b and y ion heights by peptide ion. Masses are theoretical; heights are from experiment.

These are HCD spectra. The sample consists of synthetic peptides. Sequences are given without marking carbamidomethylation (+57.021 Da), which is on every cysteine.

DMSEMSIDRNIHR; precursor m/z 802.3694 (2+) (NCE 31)
Mz 175.119 Int 730 (y1+)
Mz 247.075 Int 110 (b2+)
Mz 312.178 Int 100 (y2+)
Mz 334.107 Int 50 (b3+)
Mz 405.720 Int 20 (y6++)
Mz 425.262 Int 20 (y3+)
Mz 463.149 Int 60 (b4+)
Mz 505.778 Int 20 (y8++)
Mz 539.305 Int 80 (y4+)
Mz 571.298 Int 240 (y9++)
Mz 679.336 Int 90 (y11++)
Mz 681.222 Int 30 (b6+)
Mz 695.406 Int 180 (y5+)
Mz 715.314 Int 50 (b12++)
Mz 744.856 Int 1000 (y12++)
Mz 909.333 Int 20 (b8+)
Mz 1065.434 Int 30 (b9+)
Mz 1179.477 Int 30 (b10+)
Mz 1292.561 Int 80 (b11+)
Mz 1429.620 Int 240 (b12+)

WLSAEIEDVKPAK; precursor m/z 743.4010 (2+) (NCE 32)
Mz 147.113 Int 110 (y1+)
Mz 218.150 Int 40 (y2+)
Mz 300.171 Int 350 (b2+)
Mz 315.203 Int 570 (y3+)
Mz 387.203 Int 150 (b3+)
Mz 443.298 Int 260 (y4+)
Mz 542.366 Int 170 (y5+)
Mz 587.282 Int 90 (b5+)
Mz 593.819 Int 150 (y11++)
Mz 650.361 Int 60 (y12++)
Mz 657.393 Int 130 (y6+)
Mz 700.366 Int 30 (b6+)
Mz 786.436 Int 290 (y7+)
Mz 899.520 Int 330 (y8+)
Mz 944.436 Int 30 (b8+)
Mz 1028.562 Int 210 (y9+)
Mz 1099.599 Int 220 (y10+)
Mz 1186.631 Int 1000 (y11+)
Mz 1299.715 Int 130 (y12+)

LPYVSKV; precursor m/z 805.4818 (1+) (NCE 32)
Mz 211.144 Int 410 (b2+)
Mz 246.181 Int 190 (y2+)
Mz 333.213 Int 330 (y3+)
Mz 374.207 Int 1000 (b3+)
Mz 432.282 Int 300 (y4+)
Mz 473.276 Int 520 (b4+)
Mz 560.308 Int 230 (b5+)
Mz 595.345 Int 80 (y5+)
Mz 688.403 Int 330 (b6+)
Mz 692.398 Int 330 (y6+)

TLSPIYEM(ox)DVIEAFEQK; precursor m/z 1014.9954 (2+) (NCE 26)
Mz 147.113 Int 21 (y1+)
Mz 215.139 Int 97 (b2+)
Mz 275.171 Int 65 (y2+)
Mz 302.171 Int 86 (b3+)
Mz 399.224 Int 32 (b4+)
Mz 404.214 Int 97 (y3+)
Mz 512.308 Int 75 (b5+)
Mz 551.282 Int 108 (y4+)
Mz 622.320 Int 118 (y5+)
Mz 675.371 Int 54 (b6+)
Mz 751.362 Int 161 (y6+)
Mz 759.345 Int 32 (y12++)
Mz 804.414 Int 21 (b7+)
Mz 864.413 Int 1000 (y14++)
Mz 907.930 Int 462 (y15++)
Mz 963.515 Int 32 (y8+)
Mz 1078.542 Int 54 (y9+)
Mz 1165.545 Int 21 (b10+)
Mz 1225.577 Int 65 (y10+)
Mz 1278.629 Int 21 (b11+)
Mz 1354.620 Int 97 (y11+)
Mz 1517.683 Int 118 (y12+)
Mz 1727.820 Int 21 (y14+)
Mz 1814.852 Int 11 (y15+)

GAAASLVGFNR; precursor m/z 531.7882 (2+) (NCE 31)
Mz 129.066 Int 170 (b2+)
Mz 175.119 Int 140 (y1+)
Mz 200.103 Int 590 (b3+)
Mz 271.140 Int 170 (b4+)
Mz 289.162 Int 60 (y2+)
Mz 296.664 Int 20 (y5++)
Mz 358.172 Int 110 (b5+)
Mz 396.722 Int 10 (y7++)
Mz 436.230 Int 150 (y3+)
Mz 471.256 Int 90 (b6+)
Mz 493.252 Int 1000 (y4+)
Mz 570.325 Int 20 (b7+)
Mz 592.320 Int 990 (y5+)
Mz 705.404 Int 410 (y6+)
Mz 792.436 Int 880 (y7+)
Mz 863.473 Int 360 (y8+)
Mz 934.510 Int 90 (y9+)

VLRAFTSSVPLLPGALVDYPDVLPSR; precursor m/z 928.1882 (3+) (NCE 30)
Mz 175.119 Int 30 (y1+)
Mz 213.160 Int 10 (b2+)
Mz 359.204 Int 370 (y3+)
Mz 392.222 Int 40 (y7++)
Mz 431.743 Int 20 (b8++)
Mz 472.288 Int 270 (y4+)
Mz 473.753 Int 20 (y8++)
Mz 481.277 Int 70 (b9++)
Mz 529.803 Int 180 (b10++)
Mz 571.356 Int 280 (y5+)
Mz 586.345 Int 70 (b11++)
Mz 587.366 Int 20 (b5+)
Mz 642.887 Int 90 (b12++)
Mz 686.383 Int 40 (y6+)
Mz 749.899 Int 390 (y14++)
Mz 755.443 Int 50 (b15++)
Mz 783.436 Int 710 (y7+)
Mz 806.441 Int 60 (y15++)
Mz 862.478 Int 170 (b8+)
Mz 911.509 Int 20 (y17++)
Mz 946.499 Int 620 (y8+)
Mz 961.547 Int 940 (b9+)
Mz 1058.599 Int 10 (b10+)
Mz 1061.526 Int 730 (y9+)
Mz 1160.595 Int 440 (y10+)
Mz 1171.683 Int 420 (b11+)
Mz 1273.679 Int 190 (y11+)
Mz 1284.767 Int 1000 (b12+)
Mz 1344.716 Int 30 (y12+)
Mz 1401.737 Int 80 (y13+)
Mz 1498.790 Int 490 (y14+)
Mz 1509.879 Int 20 (b15+)

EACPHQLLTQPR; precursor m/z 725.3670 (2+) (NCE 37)
Mz 175.119 Int 170 (y1+)
Mz 201.087 Int 80 (b2+)
Mz 272.172 Int 330 (y2+)
Mz 361.118 Int 140 (b3+)
Mz 400.230 Int 130 (y3+)
Mz 496.785 Int 380 (y8++)
Mz 501.278 Int 360 (y4+)
Mz 545.312 Int 180 (y9++)
Mz 595.229 Int 100 (b5+)
Mz 614.362 Int 420 (y5+)
Mz 625.327 Int 50 (y10++)
Mz 723.288 Int 60 (b6+)
Mz 727.446 Int 790 (y6+)
Mz 836.372 Int 60 (b7+)
Mz 855.505 Int 1000 (y7+)
Mz 949.456 Int 20 (b8+)
Mz 992.564 Int 350 (y8+)
Mz 1089.616 Int 690 (y9+)

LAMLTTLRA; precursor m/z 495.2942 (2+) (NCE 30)
Mz 185.128 Int 550 (b2+)
Mz 246.156 Int 20 (y2+)
Mz 316.169 Int 250 (b3+)
Mz 359.240 Int 50 (y3+)
Mz 403.234 Int 70 (y7++)
Mz 429.253 Int 20 (b4+)
Mz 460.288 Int 220 (y4+)
Mz 561.336 Int 1000 (y5+)
Mz 674.420 Int 670 (y6+)
Mz 805.460 Int 840 (y7+)
Mz 876.497 Int 360 (y8+)